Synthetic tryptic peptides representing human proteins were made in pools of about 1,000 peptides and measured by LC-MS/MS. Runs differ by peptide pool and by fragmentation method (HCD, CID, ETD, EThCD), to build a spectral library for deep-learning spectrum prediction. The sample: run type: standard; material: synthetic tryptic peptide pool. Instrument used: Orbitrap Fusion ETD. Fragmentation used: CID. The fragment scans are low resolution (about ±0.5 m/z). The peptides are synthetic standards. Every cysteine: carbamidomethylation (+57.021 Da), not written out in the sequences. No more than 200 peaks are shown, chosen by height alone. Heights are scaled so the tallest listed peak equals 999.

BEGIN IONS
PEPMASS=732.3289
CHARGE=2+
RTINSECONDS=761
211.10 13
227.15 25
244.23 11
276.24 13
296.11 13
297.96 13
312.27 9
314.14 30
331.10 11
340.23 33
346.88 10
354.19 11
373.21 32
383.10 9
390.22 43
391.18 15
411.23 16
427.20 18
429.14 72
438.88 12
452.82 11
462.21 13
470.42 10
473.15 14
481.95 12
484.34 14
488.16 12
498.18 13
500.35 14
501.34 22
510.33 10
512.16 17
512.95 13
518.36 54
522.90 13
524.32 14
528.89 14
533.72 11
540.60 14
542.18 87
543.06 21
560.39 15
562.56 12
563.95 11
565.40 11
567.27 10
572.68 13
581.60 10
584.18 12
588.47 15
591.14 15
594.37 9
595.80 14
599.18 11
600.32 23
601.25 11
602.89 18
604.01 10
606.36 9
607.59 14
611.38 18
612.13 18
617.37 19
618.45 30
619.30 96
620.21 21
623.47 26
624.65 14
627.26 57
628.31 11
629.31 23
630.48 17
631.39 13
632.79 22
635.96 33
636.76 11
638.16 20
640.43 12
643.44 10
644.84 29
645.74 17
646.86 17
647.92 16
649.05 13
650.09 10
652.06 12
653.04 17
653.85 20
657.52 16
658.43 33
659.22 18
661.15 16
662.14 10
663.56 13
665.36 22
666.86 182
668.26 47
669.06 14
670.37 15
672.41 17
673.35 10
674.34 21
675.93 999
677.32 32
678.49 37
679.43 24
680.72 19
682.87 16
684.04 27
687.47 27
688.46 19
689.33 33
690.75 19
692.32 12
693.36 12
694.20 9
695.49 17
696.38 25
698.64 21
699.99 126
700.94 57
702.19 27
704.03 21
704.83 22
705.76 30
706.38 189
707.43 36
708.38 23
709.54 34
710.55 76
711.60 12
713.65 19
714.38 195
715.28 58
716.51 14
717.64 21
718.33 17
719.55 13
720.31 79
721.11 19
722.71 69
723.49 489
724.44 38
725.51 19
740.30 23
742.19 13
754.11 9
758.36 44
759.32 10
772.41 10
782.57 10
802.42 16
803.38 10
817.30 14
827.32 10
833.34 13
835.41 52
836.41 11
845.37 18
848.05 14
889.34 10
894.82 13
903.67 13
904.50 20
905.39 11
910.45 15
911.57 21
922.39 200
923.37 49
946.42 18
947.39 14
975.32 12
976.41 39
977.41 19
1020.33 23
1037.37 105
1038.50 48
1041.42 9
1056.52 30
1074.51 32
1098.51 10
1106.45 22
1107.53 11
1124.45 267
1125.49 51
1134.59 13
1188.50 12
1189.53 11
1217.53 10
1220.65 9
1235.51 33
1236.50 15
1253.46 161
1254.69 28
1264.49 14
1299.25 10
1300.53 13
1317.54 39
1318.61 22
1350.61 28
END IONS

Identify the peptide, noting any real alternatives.
LPESDSESTQNEK - 0.99

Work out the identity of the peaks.
340.23 = b3+, 373.21 = y3-NH3+, 390.22 = y3+, 391.18 = y3+ 13C, 518.36 = y4+, 542.18 = b5+, 543.06 = b5+ 13C, 619.30 = y5+, 620.21 = y5+ 13C, 627.26 = y11++, 629.31 = b6+, 666.86 = y12-H2O++, 675.93 = y12++, 689.33 = y6-NH3+, 706.38 = y6+, 707.43 = y6+ 13C, 723.49 = precursor-H2O++, 740.30 = b7-H2O+, 758.36 = b7+, 759.32 = b7+ 13C, 835.41 = y7+, 836.41 = y7+ 13C, 922.39 = y8+, 923.37 = y8+ 13C, 1037.37 = y9+, 1038.50 = y9+ 13C, 1056.52 = b10-H2O+, 1074.51 = b10+, 1106.45 = y10-H2O+, 1107.53 = y10-H2O+ 13C, 1124.45 = y10+, 1125.49 = y10+ 13C, 1235.51 = y11-H2O+, 1236.50 = y11-H2O+ 13C, 1253.46 = y11+, 1317.54 = b12+, 1318.61 = b12+ 13C, 1350.61 = y12+

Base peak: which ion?
The ion at m/z 675.93 is y12++, corresponding to the last 12 residues (PESDSESTQNEK), charge 2+.

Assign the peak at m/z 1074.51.
m/z: 1074.51 | Ion: b10+ | Description: the first 10 residues (LPESDSESTQ), charge 1+

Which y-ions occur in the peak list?
y3, y4, y5, y6, y7, y8, y9, y10, y11 and y12.